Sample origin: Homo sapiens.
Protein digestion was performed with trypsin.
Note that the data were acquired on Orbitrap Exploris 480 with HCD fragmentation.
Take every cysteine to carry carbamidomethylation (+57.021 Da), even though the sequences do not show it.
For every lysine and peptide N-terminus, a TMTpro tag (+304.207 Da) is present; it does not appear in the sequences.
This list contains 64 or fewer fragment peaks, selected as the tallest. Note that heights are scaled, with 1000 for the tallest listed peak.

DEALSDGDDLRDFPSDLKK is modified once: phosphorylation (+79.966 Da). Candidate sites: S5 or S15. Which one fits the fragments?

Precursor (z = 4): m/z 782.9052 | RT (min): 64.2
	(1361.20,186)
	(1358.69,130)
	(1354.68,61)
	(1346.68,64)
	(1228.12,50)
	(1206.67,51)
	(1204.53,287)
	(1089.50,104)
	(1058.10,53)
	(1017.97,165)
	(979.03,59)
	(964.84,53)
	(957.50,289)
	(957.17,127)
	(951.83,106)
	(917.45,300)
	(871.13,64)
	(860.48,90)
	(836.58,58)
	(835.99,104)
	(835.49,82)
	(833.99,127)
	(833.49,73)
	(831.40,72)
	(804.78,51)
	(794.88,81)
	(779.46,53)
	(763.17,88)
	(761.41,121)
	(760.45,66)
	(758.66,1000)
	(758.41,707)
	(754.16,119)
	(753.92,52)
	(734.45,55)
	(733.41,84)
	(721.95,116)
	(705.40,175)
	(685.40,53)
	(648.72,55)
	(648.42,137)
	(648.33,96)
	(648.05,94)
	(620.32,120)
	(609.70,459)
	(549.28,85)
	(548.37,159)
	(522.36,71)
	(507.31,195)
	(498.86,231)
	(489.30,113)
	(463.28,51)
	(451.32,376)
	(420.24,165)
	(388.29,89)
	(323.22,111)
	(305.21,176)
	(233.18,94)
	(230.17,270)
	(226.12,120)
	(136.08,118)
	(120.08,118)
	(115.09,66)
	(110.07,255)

The modification resides on S5; written in full, DEALS(ph)DGDDLRDFPSDLKK. y10(3+) at 609.70, y6(2+) at 648.42 and y13(3+) at 705.40 can be matched with the modification on S5, but not with it on S15.

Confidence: 99%
Peaks accounted for:
  451.32 y1
  498.86 y3(2+)
  648.42 y6(2+)
  721.95 y7(2+)
  779.46 y8(2+)
  609.70 y10(3+)
  648.05 y11(3+)
  705.40 y13(3+)
  420.24 b1
  549.28 b2
  620.32 b3
  733.41 b4
  1346.68 y18-17(2+)
  917.45 b6-98
  1089.50 b8-98
  1204.53 b9-98
  794.88 b12-98(2+)
  1017.97 b16-98(2+)
  758.41 prec-98(4+)
  120.08 imm(F)
  305.21 whole tag
  758.66 prec-98(4+)+i